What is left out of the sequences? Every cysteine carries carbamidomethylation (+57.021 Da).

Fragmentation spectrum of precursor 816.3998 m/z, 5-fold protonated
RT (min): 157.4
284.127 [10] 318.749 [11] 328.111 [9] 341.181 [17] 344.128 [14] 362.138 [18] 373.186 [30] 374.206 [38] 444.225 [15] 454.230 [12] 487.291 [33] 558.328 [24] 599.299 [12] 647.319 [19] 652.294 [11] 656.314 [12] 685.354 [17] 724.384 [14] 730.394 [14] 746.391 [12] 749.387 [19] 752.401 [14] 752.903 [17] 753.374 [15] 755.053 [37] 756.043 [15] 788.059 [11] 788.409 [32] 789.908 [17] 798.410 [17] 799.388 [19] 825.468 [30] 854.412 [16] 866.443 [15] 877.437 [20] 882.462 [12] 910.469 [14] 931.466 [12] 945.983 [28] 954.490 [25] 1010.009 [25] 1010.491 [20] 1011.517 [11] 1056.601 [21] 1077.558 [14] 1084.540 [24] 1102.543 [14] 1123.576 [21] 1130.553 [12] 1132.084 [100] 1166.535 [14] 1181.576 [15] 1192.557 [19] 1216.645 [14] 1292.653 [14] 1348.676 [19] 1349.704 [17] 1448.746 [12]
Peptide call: ILM[Oxidation]LAGDFAEDYETMVPFQALQMVGHTVHAVCPDKK
Match confidence: 0.90
Could also be: -
Modified residues: oxidation on M3 | Elemental formula: C181H281N45O54S4 | Precursor mass error: +2.9 ppm | Matched intensity: 51% | Bonds covered: 16 of 35 | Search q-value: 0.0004 | Source protein: Intracellular protease/amidase/DJ-1/PfpI family (Rmet_0310, Q1LRN0) | Species: Cupriavidus metallidurans | Observed mass: 4076.963 Da
Fragment assignments:
284.127 [10] [?] 318.749 [11] [?] 328.111 [9] [?] 341.181 [17] [PDK internal] 344.128 [14] [ETM-H2O internal] 362.138 [18] [ETM internal] 373.186 [30] [PFQ internal] 374.206 [38] [b3] 444.225 [15] [PFQA internal] 454.230 [12] [?] 487.291 [33] [b4] 558.328 [24] [b5] 599.299 [12] [?] 647.319 [19] [y5] 652.294 [11] [?] 656.314 [12] [?] 685.354 [17] [?] 724.384 [14] [y13++] 730.394 [14] [b7] 746.391 [12] [y6] 749.387 [19] [?] 752.401 [14] [?] 752.903 [17] [?] 753.374 [15] [?] 755.053 [37] [y20+++] 756.043 [15] [?] 788.059 [11] [?] 788.409 [32] [?] 789.908 [17] [y14++] 798.410 [17] [?] 799.388 [19] [?] 825.468 [30] [?] 854.412 [16] [?] 866.443 [15] [?] 877.437 [20] [b8] 882.462 [12] [?] 910.469 [14] [y16++] 931.466 [12] [?] 945.983 [28] [y17++] 954.490 [25] [y8] 1010.009 [25] [y18++] 1010.491 [20] [?] 1011.517 [11] [?] 1056.601 [21] [?] 1077.558 [14] [?] 1084.540 [24] [?] 1102.543 [14] [?] 1123.576 [21] [y20-NH3++] 1130.553 [12] [?] 1132.084 [100] [y20++] 1166.535 [14] [?] 1181.576 [15] [?] 1192.557 [19] [b11] 1216.645 [14] [?] 1292.653 [14] [?] 1348.676 [19] [y12] 1349.704 [17] [?] 1448.746 [12] [?]

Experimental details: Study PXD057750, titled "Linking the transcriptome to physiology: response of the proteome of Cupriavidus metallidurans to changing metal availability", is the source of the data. The biological material was derived from Cupriavidus metallidurans CH34. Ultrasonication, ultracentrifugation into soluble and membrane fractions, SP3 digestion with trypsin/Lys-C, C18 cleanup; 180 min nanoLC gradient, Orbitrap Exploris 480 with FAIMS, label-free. Sample details: medium: Tris-buffered mineral salt medium with sodium gluconate. Proteolysis: trypsin. Measured on Orbitrap Exploris 480 (HCD).